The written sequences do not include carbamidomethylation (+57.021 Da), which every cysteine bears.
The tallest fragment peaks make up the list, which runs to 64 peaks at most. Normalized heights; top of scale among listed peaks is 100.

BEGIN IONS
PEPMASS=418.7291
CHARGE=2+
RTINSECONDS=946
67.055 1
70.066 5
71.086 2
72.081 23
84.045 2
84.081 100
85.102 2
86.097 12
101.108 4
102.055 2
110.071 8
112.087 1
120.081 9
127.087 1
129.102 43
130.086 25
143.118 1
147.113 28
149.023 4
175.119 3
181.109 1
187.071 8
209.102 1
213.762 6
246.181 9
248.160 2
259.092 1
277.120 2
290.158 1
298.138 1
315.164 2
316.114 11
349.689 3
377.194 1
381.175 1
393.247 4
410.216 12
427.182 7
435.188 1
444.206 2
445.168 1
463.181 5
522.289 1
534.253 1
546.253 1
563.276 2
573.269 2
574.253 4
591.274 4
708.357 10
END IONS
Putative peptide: KGEEFVK (moderate)
Annotated peaks: 147.113 y1, 246.181 y2, 393.247 y3, 522.289 y4, 708.357 y6, 315.164 b3, 444.206 b4, 591.274 b5, 129.102 y1-H2O, 130.086 y1-NH3, 298.138 b3-NH3, 427.182 b4-NH3, 573.269 b5-H2O, 574.253 b5-NH3, 101.108 a1, 563.276 a5, 410.216 parent-NH3++, 316.114 GEE internal, 463.181 GEEF internal, 72.081 imm. V, 84.045 imm. E-H2O, 84.081 imm. K-NH3, 102.055 imm. E, 120.081 imm. F

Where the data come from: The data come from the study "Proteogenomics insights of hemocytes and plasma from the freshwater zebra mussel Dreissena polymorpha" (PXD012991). Sample origin: Dreissena polymorpha. Proteolytic enzyme: trypsin. Tandem mass spectra were obtained on Q Exactive.